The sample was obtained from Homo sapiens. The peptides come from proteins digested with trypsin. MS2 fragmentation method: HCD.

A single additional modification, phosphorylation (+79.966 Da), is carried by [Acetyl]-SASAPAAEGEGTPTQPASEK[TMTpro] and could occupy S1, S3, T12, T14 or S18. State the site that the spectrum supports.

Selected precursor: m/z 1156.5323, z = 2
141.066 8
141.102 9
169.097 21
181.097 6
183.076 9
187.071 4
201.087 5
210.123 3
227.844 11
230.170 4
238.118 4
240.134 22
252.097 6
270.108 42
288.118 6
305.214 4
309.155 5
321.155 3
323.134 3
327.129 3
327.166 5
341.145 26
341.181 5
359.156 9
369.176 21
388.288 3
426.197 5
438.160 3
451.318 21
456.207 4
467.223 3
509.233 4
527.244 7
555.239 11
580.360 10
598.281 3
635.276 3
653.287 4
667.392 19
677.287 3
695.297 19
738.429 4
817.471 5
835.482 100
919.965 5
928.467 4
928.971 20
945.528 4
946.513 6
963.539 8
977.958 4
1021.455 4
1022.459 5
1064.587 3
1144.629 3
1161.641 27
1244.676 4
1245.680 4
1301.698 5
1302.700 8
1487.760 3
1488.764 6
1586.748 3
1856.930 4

On the basis of y7 at 1064.587 and y8 at 1161.641, the site that fits is T12, not T14. Looking at y3 at 667.392, y5 at 835.482 and y8 at 1161.641, the match is with T12, not with S18. With the modification on T12 there is a fit to b3 at 288.118, b4 at 359.156 and b6 at 527.244; with it on S3 there is not. Position of the modification: T12. Written out: [Acetyl]-SASAPAAEGEGT[Phospho]PTQPASEK[TMTpro].

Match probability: 99%
Peak assignments:
m/z 141.102: internal AP-CO
m/z 169.097: internal AP
m/z 183.076: b2-H2O
m/z 187.071: internal EG
m/z 201.087: b2
m/z 240.134: internal APA
m/z 270.108: b3-H2O
m/z 288.118: b3
m/z 305.214: whole tag
m/z 309.155: internal PTQ-H2O
m/z 327.166: internal PTQ
m/z 341.145: b4-H2O
m/z 359.156: b4
m/z 369.176: internal PAAE
m/z 426.197: internal PAAEG
m/z 451.318: y1
m/z 456.207: b5
m/z 509.233: b6-H2O
m/z 527.244: b6
m/z 555.239: internal PAAEGE
m/z 580.360: y2
m/z 598.281: b7
m/z 667.392: y3
m/z 738.429: y4
m/z 817.471: y5-H2O
m/z 835.482: y5
m/z 928.467: y16-H3PO4^2+
m/z 945.528: y6-H2O
m/z 946.513: y6-NH3
m/z 963.539: y6
m/z 1064.587: y7
m/z 1161.641: y8
m/z 1244.676: y9-H3PO4
m/z 1245.680: y9-H3PO4 M+1
m/z 1301.698: y10-H3PO4
m/z 1302.700: y10-H3PO4 M+1
m/z 1487.760: y12-H3PO4